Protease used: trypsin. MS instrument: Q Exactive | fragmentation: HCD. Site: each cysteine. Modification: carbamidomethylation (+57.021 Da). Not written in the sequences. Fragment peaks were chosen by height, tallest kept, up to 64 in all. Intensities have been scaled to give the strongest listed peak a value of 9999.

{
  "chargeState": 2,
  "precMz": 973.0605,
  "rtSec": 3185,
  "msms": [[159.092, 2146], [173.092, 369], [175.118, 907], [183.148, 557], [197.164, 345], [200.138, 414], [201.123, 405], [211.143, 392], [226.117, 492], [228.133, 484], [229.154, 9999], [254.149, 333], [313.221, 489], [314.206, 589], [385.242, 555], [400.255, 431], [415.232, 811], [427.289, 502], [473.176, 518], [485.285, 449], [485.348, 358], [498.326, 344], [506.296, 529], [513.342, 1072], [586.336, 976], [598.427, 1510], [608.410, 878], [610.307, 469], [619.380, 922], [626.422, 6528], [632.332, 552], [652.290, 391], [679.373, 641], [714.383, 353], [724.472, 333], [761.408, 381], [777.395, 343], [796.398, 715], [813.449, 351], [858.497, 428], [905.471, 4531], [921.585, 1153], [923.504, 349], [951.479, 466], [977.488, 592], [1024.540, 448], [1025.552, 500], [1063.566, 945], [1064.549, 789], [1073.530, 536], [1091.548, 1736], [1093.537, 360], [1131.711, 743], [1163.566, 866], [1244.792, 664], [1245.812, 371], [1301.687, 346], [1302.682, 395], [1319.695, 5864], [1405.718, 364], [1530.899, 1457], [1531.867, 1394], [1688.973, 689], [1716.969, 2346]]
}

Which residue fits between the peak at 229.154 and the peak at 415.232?
Observed difference: 186.078. Matching residue: tryptophan (W). Residue mass: 186.079.

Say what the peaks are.
159.092: immonium W
200.138: b2
201.123: int SL
211.143: y2-H2O
228.133: int LGG
229.154: y2
314.206: int SLL
385.242: int ASLL
400.255: b4
415.232: y3
427.289: int SLLL
506.296: int PPTPI
513.342: b5
598.427: a6
608.410: b6-H2O
619.380: int PPTPIL
626.422: b6
796.398: y8-H2O
921.585: b9
1024.540: y10
1025.552: y10 iso1
1131.711: b11
1244.792: b12
1301.687: y13-H2O
1302.682: y13-H2O iso1
1319.695: y13
1530.899: b16
1688.973: a17
1716.969: b17

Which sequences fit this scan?
KASLLLPPTPILGGGDWPL
Match probability: 99%
Alternatives: n/a

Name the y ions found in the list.
y2, y3, y10 and y13.

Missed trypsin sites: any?
Missed cleavage count: 1; located after K1.

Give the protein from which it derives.
Coatomer subunit alpha (LOC104238264, A0A1U7XVB3, Nicotiana sylvestris), residues 792 to 810 (shared; other genes: 6).